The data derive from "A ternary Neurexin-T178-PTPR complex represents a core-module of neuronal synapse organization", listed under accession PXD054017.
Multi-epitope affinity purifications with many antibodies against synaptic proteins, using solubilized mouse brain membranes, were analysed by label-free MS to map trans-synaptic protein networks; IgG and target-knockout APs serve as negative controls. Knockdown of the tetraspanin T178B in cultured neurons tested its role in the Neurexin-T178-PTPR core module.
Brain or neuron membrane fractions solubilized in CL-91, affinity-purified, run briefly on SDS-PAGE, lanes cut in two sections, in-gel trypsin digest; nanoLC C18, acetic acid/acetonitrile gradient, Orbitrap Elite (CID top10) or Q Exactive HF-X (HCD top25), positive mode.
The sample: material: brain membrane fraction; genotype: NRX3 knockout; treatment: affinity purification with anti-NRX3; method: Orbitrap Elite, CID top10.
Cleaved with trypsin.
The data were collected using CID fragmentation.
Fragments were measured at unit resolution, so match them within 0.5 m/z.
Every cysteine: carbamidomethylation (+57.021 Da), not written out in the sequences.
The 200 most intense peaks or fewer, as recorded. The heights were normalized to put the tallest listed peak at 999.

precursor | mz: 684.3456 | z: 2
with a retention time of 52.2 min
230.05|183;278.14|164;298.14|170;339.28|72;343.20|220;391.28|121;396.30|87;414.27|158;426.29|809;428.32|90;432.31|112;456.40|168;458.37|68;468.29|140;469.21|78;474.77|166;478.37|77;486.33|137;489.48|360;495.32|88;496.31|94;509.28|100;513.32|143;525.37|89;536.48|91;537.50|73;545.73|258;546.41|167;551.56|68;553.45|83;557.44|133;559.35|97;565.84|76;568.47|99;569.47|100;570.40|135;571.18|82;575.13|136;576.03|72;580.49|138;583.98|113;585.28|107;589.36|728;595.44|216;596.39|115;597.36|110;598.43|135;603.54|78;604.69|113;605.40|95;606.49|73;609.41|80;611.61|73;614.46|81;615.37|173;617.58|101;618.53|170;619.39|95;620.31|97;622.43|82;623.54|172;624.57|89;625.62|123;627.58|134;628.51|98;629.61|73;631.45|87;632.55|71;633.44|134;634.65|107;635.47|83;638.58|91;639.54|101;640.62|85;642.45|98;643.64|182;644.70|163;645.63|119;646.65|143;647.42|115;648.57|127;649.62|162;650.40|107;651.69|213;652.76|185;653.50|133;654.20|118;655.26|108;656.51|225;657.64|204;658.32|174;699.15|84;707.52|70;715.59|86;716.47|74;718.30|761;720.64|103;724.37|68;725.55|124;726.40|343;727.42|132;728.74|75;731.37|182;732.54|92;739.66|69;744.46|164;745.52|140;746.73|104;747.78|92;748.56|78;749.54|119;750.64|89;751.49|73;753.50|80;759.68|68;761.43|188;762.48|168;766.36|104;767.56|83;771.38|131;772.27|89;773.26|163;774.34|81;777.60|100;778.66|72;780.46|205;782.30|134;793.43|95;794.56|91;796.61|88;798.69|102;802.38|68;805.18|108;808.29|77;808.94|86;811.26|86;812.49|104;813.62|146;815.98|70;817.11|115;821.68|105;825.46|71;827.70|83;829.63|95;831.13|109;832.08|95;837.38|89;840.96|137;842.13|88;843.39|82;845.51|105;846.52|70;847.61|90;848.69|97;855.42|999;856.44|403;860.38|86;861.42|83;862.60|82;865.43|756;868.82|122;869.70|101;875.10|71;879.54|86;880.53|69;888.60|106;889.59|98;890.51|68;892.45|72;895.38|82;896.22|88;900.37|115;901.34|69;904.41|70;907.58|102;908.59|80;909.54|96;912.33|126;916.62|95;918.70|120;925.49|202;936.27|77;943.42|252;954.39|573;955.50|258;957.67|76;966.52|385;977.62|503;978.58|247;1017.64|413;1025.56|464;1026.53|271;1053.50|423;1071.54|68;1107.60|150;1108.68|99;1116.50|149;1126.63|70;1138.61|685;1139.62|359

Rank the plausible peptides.
TQLAVEMYDVAK (prob. 99%)

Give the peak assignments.
y4 = 432.31 | y6 +MY = 726.40 | y7 +E = 855.42 | y8 +V = 954.39 | y9 +A = 1025.56 | y10 +L = 1138.61 | b2 +TQ = 230.05 | b3 +L = 343.20 | b4 +A = 414.27 | b5 +V = 513.32 | b6 +E = 642.45 | b4-H2O = 396.30 | b5-H2O = 495.32 | b5-NH3 = 496.31 | y6 isotope = 727.42 | y7 isotope = 856.44 | y8 isotope = 955.50 | y9 isotope = 1026.53 | y10 isotope = 1139.62

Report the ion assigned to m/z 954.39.
Ion y8 is the peak at m/z 954.39: the last 8 residues (VEMYDVAK), charge 1+.

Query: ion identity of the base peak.
Peak m/z 855.42 -> y7: the last 7 residues (EMYDVAK), charge 1+.